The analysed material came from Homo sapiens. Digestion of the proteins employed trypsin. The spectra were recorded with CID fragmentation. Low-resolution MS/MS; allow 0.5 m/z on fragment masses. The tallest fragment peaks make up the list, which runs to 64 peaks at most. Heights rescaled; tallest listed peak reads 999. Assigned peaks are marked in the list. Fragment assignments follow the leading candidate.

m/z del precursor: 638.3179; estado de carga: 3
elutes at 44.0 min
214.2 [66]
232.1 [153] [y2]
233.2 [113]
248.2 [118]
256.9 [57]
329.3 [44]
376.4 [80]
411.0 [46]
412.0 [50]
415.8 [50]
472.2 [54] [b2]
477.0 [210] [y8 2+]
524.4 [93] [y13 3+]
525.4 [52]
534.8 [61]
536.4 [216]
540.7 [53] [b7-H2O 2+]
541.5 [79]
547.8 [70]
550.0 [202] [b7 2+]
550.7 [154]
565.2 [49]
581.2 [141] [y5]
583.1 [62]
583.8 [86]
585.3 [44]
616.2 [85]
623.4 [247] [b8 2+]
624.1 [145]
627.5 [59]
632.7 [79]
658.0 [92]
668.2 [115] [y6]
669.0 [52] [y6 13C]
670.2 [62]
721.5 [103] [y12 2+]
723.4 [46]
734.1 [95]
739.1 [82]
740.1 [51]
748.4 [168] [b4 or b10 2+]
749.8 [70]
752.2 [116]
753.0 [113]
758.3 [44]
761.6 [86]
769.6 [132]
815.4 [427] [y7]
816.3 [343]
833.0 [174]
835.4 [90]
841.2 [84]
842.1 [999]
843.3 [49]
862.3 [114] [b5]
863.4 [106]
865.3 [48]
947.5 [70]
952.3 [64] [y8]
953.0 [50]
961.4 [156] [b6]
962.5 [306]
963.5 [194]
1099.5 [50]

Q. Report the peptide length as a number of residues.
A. 14 residues long.

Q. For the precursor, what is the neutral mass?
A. Subtract 1.00728 from the m/z and multiply the result by 3: 1911.932 Da.

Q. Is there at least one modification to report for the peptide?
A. Yes. What should be reported: a TMT 6/10/11-plex tag on the N-terminus.

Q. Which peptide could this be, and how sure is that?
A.
1) [TMT6plex]-IEFENVHFSYADGR (prob. 99%)

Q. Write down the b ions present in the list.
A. b2, b5, b6, b7 and b8.

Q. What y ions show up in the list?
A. y2, y5, y6, y7, y8, y12 and y13.

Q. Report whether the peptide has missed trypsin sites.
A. The peptide contains none.